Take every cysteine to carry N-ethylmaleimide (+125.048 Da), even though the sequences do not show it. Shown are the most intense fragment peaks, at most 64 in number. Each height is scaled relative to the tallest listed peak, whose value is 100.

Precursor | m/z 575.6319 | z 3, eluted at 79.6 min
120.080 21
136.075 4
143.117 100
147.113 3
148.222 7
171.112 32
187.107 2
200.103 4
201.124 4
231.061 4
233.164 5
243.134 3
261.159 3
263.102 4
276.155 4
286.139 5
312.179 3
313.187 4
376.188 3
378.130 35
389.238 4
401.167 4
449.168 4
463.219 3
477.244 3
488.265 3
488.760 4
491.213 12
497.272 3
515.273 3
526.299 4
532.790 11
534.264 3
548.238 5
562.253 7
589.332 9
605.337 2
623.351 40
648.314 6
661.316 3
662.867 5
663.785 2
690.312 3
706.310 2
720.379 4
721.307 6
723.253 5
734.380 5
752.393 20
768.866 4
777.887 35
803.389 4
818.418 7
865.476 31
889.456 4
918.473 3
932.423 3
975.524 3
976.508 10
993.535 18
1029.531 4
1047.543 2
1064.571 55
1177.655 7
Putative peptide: AVDDFIAQLEPHLEK
Probability correct: 99%
Chemical formula: C78H121N19O25; Precursor error: -2.4 ppm; Bonds covered: 13 of 14; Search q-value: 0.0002; Order taken from the database: A1-V2
Peak annotations: 120.080 [imm F], 143.117 [a2], 147.113 [y1], 171.112 [b2], 200.103 [int. AQ], 231.061 [int. DD], 233.164 [int. FI-CO], 243.134 [int. LE], 261.159 [int. FI], 263.102 [int. DF], 276.155 [y2], 286.139 [b3], 312.179 [y5²⁺], 313.187 [int. IAQ], 376.188 [int. DFI], 378.130 [int. DDF], 389.238 [y3], 401.167 [b4], 477.244 [int. LEPH], 488.265 [y8-H2O²⁺], 488.760 [y8-NH3²⁺], 491.213 [int. DDFI], 497.272 [y8²⁺], 526.299 [y4], 532.790 [y9²⁺], 548.238 [b5], 589.332 [y10²⁺], 605.337 [y5-H2O], 623.351 [y5], 661.316 [b6], 662.867 [y11²⁺], 720.379 [y12²⁺], 734.380 [y6-H2O], 752.393 [y6], 777.887 [y13²⁺], 818.418 [y14-H2O²⁺], 865.476 [y7], 975.524 [y8-H2O], 976.508 [y8-NH3], 993.535 [y8], 1047.543 [y9-NH3], 1064.571 [y9], 1177.655 [y10]

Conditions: The study covers Yarrowia lipolytica and Rhodotorula toruloides. Experimental condition: strain: IFO0880; material: cells; method: label-free data-dependent acquisition, Orbitrap Fusion Lumos. Enzymatic digestion was performed using trypsin. The experiment used HCD for fragmentation.